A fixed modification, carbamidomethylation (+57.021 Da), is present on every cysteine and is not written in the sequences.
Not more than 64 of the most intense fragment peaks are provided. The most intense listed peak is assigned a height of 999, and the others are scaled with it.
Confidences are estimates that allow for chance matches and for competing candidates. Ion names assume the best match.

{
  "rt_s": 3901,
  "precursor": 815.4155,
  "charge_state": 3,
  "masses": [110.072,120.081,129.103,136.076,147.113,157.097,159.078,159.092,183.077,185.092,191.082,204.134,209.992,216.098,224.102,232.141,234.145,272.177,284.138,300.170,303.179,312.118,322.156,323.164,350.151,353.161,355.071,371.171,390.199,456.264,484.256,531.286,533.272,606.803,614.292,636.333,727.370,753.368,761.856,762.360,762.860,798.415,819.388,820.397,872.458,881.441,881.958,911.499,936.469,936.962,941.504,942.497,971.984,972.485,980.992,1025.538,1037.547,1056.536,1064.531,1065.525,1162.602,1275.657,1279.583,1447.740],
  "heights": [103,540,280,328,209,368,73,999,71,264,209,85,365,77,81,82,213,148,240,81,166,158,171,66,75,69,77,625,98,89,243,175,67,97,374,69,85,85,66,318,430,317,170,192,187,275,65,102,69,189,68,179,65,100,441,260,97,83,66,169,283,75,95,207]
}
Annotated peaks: 147.113 [y1], 204.134 [y2], 390.199 [y4], 614.292 [y6], 727.370 [y7], 798.415 [y8], 911.499 [y9], 1025.538 [y10], 1162.602 [y11], 1275.657 [y12], 1447.740 [y14], 881.441 [y17 2+], 980.992 [y19 2+], 1037.547 [y20 2+], 185.092 [b2], 371.171 [b3], 484.256 [b4], 1056.536 [b20 2+], 129.103 [y1-H2O], 872.458 [y17-H2O 2+], 936.469 [y18-H2O 2+], 936.962 [y18-NH3 2+], 971.984 [y19-H2O 2+], 972.485 [y19-NH3 2+], 353.161 [b3-H2O], 157.097 [a2], 456.264 [a4], 216.098 [int(TN)], 272.177 [int(WL-CO)], 284.138 [int(PW)], 300.170 [int(WL)], 110.072 [imm(H)], 159.092 [imm(W)]
Ranking:
1. SPWLAQTNVGDIHNIAISHGEGK	99%
Modified residues: none; Calculated monoisotopic mass: 2443.2244 Da; Share of listed intensity explained: 59%; Protein: Phosphoribosylformylglycinamidine synthase (purL, Q18CW3); Location: 1158-1180; Organism: Clostridioides difficile; Precursor neutral mass: 2443.225 Da

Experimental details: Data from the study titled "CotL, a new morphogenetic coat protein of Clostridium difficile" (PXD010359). Sampled organism(s): Clostridioides difficile 630. Sample conditions: strain: 630; material: spores; extract: total spore proteins, urea 8 M. The proteins underwent trypsin digestion. Note that the data were acquired on Q Exactive HF with HCD fragmentation.